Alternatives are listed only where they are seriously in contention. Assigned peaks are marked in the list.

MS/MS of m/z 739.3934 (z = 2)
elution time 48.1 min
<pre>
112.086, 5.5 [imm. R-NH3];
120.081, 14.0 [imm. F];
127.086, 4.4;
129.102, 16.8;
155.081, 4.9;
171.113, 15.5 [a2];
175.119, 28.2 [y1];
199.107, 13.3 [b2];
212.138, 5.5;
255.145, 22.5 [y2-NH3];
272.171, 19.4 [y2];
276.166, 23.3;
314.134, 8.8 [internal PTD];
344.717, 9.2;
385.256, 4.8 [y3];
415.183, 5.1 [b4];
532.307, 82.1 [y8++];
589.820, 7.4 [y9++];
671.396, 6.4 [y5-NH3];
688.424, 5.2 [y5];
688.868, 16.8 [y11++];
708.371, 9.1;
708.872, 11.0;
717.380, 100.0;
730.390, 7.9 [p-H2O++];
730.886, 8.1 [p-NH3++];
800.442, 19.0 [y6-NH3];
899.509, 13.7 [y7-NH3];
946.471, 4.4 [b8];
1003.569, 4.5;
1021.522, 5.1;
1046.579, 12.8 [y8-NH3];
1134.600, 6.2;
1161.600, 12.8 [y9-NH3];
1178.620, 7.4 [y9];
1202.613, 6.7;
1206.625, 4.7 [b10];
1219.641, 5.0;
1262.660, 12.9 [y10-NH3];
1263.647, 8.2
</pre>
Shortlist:
* TPTDFVERFLPR, 99%
Molecular formula: C68H104N18O19 | Calculated mass: 1476.7725 Da | Error: -0.2 ppm | Explained intensity: 62%

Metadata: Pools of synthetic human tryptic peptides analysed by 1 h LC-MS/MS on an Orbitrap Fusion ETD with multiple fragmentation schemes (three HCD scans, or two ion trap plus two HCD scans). Sample conditions: run type: standard. Peptide fragmentation: HCD. The peptides are synthetic standards.